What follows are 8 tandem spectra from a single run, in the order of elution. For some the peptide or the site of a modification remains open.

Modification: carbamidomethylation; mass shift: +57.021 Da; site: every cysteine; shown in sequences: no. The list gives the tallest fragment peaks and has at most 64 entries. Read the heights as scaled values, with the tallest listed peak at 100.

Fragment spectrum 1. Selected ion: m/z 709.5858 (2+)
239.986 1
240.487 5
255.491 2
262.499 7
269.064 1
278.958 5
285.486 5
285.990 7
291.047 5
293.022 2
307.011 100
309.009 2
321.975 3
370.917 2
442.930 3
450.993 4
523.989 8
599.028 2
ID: unidentified
Precursor neutral mass: 1417.157 Da

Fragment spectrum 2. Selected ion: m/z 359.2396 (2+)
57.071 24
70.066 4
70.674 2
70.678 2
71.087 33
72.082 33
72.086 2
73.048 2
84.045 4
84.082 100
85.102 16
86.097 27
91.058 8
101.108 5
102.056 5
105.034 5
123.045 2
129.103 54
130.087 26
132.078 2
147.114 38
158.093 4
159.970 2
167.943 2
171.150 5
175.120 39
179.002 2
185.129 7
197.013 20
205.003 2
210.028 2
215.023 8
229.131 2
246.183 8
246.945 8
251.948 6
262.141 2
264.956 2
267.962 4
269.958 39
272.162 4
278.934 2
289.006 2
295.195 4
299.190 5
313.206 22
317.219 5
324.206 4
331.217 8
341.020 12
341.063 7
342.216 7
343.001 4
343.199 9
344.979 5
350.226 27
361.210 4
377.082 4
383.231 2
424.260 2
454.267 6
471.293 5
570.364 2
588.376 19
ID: unassigned
Precursor neutral mass: 716.465 Da

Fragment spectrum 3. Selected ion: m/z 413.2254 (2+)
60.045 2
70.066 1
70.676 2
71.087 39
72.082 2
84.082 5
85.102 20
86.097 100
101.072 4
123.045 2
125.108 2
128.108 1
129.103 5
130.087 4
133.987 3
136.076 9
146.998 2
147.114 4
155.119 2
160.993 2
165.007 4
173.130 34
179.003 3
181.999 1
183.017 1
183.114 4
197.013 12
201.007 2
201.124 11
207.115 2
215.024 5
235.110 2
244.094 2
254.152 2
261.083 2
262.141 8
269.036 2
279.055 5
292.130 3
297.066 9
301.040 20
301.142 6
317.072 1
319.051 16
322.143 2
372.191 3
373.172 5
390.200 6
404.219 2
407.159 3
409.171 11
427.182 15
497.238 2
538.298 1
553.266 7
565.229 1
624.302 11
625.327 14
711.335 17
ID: unassigned
Precursor neutral mass: 824.436 Da

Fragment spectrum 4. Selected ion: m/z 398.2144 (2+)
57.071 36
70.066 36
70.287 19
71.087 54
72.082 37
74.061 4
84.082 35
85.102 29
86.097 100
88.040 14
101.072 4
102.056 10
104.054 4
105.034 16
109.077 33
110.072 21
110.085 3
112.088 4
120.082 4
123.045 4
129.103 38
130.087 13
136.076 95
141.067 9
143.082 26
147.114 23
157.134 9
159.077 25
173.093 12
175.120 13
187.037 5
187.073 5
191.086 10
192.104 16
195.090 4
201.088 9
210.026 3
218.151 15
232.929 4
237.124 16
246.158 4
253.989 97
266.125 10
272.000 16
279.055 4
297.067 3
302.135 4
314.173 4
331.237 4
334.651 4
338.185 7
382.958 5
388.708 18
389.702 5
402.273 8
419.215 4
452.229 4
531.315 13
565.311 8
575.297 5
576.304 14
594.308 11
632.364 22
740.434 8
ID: YTEALAK
Posterior probability: 0.95
Next best: none found
Precursor neutral mass: 794.414 Da | Stretches of unproven order: none
Explained peaks: 74.061 imm T | 84.082 imm K-NH3 | 86.097 imm L/I | 102.056 imm E | 129.103 y1-H2O | 130.087 y1-NH3 | 136.076 imm Y | 147.114 y1 | 218.151 y2 | 237.124 a2 | 302.135 int. TEA | 314.173 int. EAL | 331.237 y3 | 389.702 p-NH3(2+) | 402.273 y4 | 531.315 y5 | 632.364 y6

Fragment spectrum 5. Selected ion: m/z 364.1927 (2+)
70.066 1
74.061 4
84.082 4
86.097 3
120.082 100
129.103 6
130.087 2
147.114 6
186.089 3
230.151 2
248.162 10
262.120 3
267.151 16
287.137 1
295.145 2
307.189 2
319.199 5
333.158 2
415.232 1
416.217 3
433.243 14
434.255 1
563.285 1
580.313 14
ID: FGGYVGK
Posterior probability: 0.40
Next best: none found
Precursor neutral mass: 726.371 Da
Explained peaks: 84.082 imm K-NH3 | 120.082 imm F | 129.103 y1-H2O | 130.087 y1-NH3 | 147.114 y1 | 262.120 b3 | 563.285 y6-NH3 | 580.313 y6

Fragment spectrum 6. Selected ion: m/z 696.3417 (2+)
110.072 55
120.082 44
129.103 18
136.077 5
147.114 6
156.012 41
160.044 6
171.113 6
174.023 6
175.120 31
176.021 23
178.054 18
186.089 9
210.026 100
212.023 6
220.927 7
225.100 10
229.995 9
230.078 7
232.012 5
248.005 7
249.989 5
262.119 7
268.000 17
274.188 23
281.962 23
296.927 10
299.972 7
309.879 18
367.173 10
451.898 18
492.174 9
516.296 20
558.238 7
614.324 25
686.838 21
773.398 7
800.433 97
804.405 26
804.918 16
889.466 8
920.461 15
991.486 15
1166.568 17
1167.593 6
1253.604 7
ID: AGGSQAFEQPPFR
Posterior probability: 0.80
Next best: none found
Precursor neutral mass: 1390.669 Da
Explained peaks: 120.082 imm F | 175.120 y1 | 186.089 b3 | 516.296 y4 | 773.398 y6 | 920.461 y7

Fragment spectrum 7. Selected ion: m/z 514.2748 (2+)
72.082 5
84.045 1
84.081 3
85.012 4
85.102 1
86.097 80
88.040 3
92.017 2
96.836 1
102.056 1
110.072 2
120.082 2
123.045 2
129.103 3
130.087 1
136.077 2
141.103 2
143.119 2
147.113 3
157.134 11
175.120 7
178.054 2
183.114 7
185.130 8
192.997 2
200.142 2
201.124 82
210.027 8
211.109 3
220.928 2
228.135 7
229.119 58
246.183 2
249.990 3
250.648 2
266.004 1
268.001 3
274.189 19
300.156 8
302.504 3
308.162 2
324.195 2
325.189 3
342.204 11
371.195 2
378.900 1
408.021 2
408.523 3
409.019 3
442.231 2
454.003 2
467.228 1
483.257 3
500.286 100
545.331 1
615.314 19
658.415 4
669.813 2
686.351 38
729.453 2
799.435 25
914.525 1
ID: DLLADPEVR
Posterior probability: 0.90
Next best: none found
Precursor neutral mass: 1026.535 Da | Stretches of unproven order: D1-L2, P6-E7
Explained peaks: 72.082 imm V | 84.045 imm E-H2O | 86.097 imm L/I | 88.040 a1 | 102.056 imm E | 157.134 int. LA-CO | 175.120 y1 | 185.130 int. LA | 201.124 a2 | 211.109 b2-H2O | 229.119 b2 | 250.648 y4(2+) | 274.189 y2 | 300.156 int. LAD | 308.162 y5(2+) | 324.195 b3-H2O | 342.204 b3 | 483.257 y4-NH3 | 500.286 y4 | 615.314 y5 | 686.351 y6 | 799.435 y7

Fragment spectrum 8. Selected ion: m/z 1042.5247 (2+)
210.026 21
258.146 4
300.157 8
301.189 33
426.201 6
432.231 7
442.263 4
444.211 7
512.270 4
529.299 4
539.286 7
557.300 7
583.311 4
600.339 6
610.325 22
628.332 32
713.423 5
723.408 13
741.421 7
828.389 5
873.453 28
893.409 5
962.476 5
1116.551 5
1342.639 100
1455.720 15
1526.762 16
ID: unknown
Precursor neutral mass: 2083.035 Da
Part of the spectrum fits: SGLGELALPENEPGSSIMPGK (2+), giving 258.146 b3 | 301.189 y3 | 432.231 y4 | 444.211 b5 | 628.332 b7 | 873.453 y9 | 1342.639 y13 | 1455.720 y14 | 1526.762 y15

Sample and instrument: Digestion protease: trypsin. Mass spectrometer used: Q Exactive.